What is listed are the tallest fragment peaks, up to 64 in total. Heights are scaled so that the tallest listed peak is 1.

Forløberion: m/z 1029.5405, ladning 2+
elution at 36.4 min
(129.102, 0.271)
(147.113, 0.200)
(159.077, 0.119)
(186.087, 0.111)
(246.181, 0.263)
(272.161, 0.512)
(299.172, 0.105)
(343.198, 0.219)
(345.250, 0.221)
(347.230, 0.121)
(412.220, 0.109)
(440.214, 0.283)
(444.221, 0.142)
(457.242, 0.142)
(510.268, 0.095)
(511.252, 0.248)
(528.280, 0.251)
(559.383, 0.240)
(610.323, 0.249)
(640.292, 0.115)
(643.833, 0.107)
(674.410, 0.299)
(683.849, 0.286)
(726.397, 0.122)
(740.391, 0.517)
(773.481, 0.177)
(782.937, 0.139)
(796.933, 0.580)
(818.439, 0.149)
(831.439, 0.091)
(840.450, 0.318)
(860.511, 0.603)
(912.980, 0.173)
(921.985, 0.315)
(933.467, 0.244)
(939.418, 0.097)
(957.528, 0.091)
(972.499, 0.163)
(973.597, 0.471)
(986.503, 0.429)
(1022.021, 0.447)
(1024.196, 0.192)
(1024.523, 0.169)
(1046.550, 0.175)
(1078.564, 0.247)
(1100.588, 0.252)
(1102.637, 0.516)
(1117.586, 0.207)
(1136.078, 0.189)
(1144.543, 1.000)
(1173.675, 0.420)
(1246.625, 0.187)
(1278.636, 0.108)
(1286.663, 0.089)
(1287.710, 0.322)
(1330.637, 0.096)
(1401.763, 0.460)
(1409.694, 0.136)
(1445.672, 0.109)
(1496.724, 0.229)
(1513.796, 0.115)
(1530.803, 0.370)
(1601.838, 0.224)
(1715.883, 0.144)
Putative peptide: SALANAENNAELSVDTLVVK - 0.99
Modified residues: none | Calculated monoisotopic mass: 2057.0641 Da | Share of listed intensity explained: 47% | Bond coverage: 17 of 19 | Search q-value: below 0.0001 | Taxon: Akkermansia muciniphila | Neutral mass: 2057.066 Da | Order taken from the database: S1-A2, T16-L17
Ions assigned: y1 147.113; y2 246.181; y3 345.250; y5 559.383; y6 674.410; y7 773.481; y8 860.511; y9 973.597; y10 1102.637; y11 1173.675; y12 1287.710; y13 1401.763; y14 1530.803; y15 1601.838; y16 1715.883; b2 159.077; b3 272.161; b4 343.198; b5 457.242; b6 528.280; y1-18 129.102; b5-17 440.214; b6-18 510.268; b6-17 511.252; b7-17 640.292; b10-17 939.418; internal-AN 186.087; internal-LAN 299.172
Another precursor seems to contribute: SMANGLRELKHELLSYEAIDNGNSVTVK, 3+, precursor 1030.20. Ions: y3 347.230; y8 818.439; y9 933.467; b9 972.499; y10 1046.550; b10 1100.588; y11 1117.586; y12 1246.625; y13 1409.694; y14 1496.724

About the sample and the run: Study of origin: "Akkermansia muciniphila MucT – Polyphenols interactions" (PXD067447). Biological source: Akkermansia muciniphila ATCC BAA-835. Sample conditions: strain: MucT (ATCC BAA-835); material: cells; medium: basal medium; treatment: vehicle control; time: 12 h. The sample was digested using trypsin. MS2 spectra: HCD, acquired on Orbitrap Exploris 480.